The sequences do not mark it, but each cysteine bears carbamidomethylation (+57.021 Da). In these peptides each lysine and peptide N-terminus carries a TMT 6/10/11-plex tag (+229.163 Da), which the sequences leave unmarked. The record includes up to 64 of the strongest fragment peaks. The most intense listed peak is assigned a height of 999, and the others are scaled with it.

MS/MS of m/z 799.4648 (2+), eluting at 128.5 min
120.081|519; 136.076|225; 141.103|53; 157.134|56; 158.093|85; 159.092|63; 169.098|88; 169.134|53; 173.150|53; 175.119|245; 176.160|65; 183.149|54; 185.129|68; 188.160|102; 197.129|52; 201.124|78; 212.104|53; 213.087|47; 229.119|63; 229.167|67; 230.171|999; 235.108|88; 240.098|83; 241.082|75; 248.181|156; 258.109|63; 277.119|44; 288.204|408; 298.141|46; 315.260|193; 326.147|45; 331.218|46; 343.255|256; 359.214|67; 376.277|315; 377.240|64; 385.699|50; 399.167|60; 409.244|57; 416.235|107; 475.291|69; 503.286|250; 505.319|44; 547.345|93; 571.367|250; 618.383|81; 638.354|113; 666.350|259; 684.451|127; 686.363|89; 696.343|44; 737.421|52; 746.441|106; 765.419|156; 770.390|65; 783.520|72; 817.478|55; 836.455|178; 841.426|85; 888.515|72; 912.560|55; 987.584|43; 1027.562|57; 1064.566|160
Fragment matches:
m/z 158.093: y1-NH3
m/z 159.092: immonium W
m/z 175.119: y1
m/z 230.171: intact tag
m/z 288.204: y2
m/z 315.260: a1
m/z 343.255: b1
m/z 399.167: internal-PWD
m/z 571.367: b3
m/z 684.451: b4
m/z 686.363: y5
m/z 783.520: b5
m/z 912.560: b6
m/z 1027.562: y8
ID: LLDLVEPWDLR
Reliability: very strong, 99%
Alternatives: none
Calculated monoisotopic mass: 1596.9078 Da
Error: +4.5 ppm
Bonds covered: 7 of 10
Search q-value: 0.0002
Protein match: Maestro heat-like repeat-containing protein family member 1 (Mroh1, E0CZ22)
Residues: 1433-1443
Protein's organism: Mus musculus
Precursor neutral mass: 1596.915 Da
Order taken from the database: L2-D3, P7-D9

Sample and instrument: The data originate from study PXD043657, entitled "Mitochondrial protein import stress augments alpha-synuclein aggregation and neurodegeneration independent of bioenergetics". Taxon: Mus musculus. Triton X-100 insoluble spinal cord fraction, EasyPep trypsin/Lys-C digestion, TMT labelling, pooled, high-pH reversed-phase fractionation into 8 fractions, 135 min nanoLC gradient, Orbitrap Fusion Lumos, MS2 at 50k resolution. Experimental condition: material: spinal cord, Triton X-100 insoluble fraction; extract: 0.5% Triton X-100 insoluble fraction. The proteins underwent trypsin digestion. Analysis was carried out on Orbitrap Fusion Lumos.